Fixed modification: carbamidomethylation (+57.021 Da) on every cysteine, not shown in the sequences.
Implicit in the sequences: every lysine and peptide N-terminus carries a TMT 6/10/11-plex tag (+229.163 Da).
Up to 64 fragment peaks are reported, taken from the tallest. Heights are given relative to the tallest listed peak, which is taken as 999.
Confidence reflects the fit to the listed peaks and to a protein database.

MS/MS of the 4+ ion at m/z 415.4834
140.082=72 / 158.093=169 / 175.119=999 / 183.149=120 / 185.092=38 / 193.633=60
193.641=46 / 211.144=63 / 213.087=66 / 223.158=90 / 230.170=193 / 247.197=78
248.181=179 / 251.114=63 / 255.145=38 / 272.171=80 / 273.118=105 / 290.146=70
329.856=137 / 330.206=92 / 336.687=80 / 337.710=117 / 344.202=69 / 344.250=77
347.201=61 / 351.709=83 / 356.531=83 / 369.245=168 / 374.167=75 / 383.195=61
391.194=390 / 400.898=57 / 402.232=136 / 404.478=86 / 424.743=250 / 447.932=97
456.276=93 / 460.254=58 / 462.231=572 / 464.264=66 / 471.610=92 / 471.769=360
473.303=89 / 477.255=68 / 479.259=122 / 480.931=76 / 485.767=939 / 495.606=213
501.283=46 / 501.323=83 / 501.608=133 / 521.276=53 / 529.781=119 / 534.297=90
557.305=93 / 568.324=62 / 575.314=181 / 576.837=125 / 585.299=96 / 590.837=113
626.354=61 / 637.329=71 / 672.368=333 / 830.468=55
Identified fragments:
y1+ +R	175.119
y2+ +D	290.146
y3+ +T	391.194
y4+ +A	462.231
y5+ +L	575.314
y6+ +P	672.368
y6++	336.687
y8++ +ER	479.259
y9++ +T	529.781
y11++ +SQ	637.329
b1++ +R	193.641
b2+ +S	473.303
b4++ +QT	351.709
b6+++ +ER	329.856
b11+++	495.606
y1-NH3+	158.093
y2-NH3+	273.118
y3-NH3+	374.167
y5-H2O+	557.305
y9-NH3++	521.276
y10-NH3++	585.299
b2-NH3+	456.276
b6-NH3++	485.767
b7-NH3++	534.297
b8-NH3++	590.837
b9-NH3++	626.354
int(PL-CO)	183.149
int(PL)	211.144
cleaved tag	230.170
Best hit: RSQTERPLATDR, near certain
Modifications: only the fixed ones; Molecular formula: C65[13C]4H120N23[15N]O23; Precursor mass error: -1.1 ppm; Intensity explained: 63%; Backbone bonds with an ion: 10 of 11; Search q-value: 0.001; Observed mass: 1657.904 Da; Order not fixed by the main ion series: E5-R6

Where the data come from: Species: Homo sapiens. Recorded for this sample: material: lung tissue; clinical group: never-smoker lung adenocarcinoma without EGFR or ALK alteration; extract: tryptic peptides, high-pH reversed-phase fraction, global proteome; fraction: 17. Digested with trypsin. Fragmentation: HCD; instrument: Q Exactive.